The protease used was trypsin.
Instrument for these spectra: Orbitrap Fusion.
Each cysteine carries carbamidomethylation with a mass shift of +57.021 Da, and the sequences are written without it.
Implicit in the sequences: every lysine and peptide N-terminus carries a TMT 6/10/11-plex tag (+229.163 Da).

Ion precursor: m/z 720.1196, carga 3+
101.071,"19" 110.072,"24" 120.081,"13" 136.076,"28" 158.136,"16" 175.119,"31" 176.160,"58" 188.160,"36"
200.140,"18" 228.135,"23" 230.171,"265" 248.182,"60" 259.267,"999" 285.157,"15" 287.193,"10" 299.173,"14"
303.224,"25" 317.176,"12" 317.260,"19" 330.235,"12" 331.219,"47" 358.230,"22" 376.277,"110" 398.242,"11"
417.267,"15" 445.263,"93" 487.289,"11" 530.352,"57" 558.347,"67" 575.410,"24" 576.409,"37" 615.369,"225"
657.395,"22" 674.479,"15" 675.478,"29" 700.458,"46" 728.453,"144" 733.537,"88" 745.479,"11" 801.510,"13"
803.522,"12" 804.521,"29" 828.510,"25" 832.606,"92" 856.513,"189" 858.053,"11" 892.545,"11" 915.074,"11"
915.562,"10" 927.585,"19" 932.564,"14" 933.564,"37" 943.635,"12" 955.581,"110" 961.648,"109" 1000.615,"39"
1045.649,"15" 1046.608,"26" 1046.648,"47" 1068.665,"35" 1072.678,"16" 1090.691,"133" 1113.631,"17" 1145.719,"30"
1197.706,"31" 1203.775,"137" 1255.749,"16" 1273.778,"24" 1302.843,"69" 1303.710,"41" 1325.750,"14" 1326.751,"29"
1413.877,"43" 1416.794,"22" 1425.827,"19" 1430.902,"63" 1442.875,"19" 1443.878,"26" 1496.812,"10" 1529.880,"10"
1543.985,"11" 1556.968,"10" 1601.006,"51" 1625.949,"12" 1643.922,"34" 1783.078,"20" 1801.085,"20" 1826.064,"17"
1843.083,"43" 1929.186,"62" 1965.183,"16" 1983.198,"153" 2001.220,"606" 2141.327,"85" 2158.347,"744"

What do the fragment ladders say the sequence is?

Since the precursor at m/z 720.1196 has charge 3+, its neutral mass is 2157.337 Da.

y ions read from the C-terminal end; the starting point is water plus a proton (19.018):
y1 376.277: +357.259 = K(+229.16)
y2 733.537: +357.260 = K(+229.16)
y3 832.606: +99.069 = V
y4 961.648: +129.042 = E
y5 1090.691: +129.043 = E
y6 1203.775: +113.084 = L/I
y7 1302.843: +99.068 = V
y8 1430.902: +128.059 = Q
y9 1543.985: +113.083 = L/I
y10 1601.006: +57.021 = G
The gap from the last y ion to the whole peptide (MH+) is 557.34, which corresponds to unidentified residues

b ions read from the N-terminal end; the starting point is a proton (1.007):
b1 331.219: +330.212 = T with the terminal +229.16
b2 445.263: +114.044 = N
b3 558.347: +113.084 = L/I
b4 615.369: +57.022 = G
b5 728.453: +113.084 = L/I
b6 856.513: +128.060 = Q
b7 955.581: +99.068 = V
b8 1068.665: +113.084 = L/I
b9 1197.706: +129.041 = E
b10 1326.751: +129.045 = E
b11 1425.827: +99.076 = V
b12 1783.078: +357.251 = K(+229.16)
Step from the last b ion to MH+ less water: 357.26 = K(+229.16)

Peptide: TNLGIQVIEEVKK | calculated mass: 2157.334 Da. Note that the steps do not separate L from I.

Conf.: 99%
Matched peaks: y1 +K at 376.28 | y2 +K at 733.54 | y3 +V at 832.61 | y4 +E at 961.65 | y5 +E at 1090.69 | y6 +I at 1203.78 | y7 +V at 1302.84 | y8 +Q at 1430.90 | y9 +I at 1543.99 | y10 +G at 1601.01 | b1 +T at 331.22 | b2 +N at 445.26 | b3 +L at 558.35 | b4 +G at 615.37 | b5 +I at 728.45 | b6 +Q at 856.51 | b7 +V at 955.58 | b8 +I at 1068.67 | b9 +E at 1197.71 | b10 +E at 1326.75 | b11 +V at 1425.83 | b12 +K at 1783.08 | y4-H2O at 943.64 | y5-H2O at 1072.68 | y8-NH3 at 1413.88 | a1 at 303.22 | a2 at 417.27 | a3 at 530.35 | a5 at 700.46 | a7 at 927.59 | precursor at 2158.35 | internal NLG at 285.16 | internal GIQ at 299.17 | internal NLGI at 398.24 | imm Q at 101.07 | intact tag at 230.17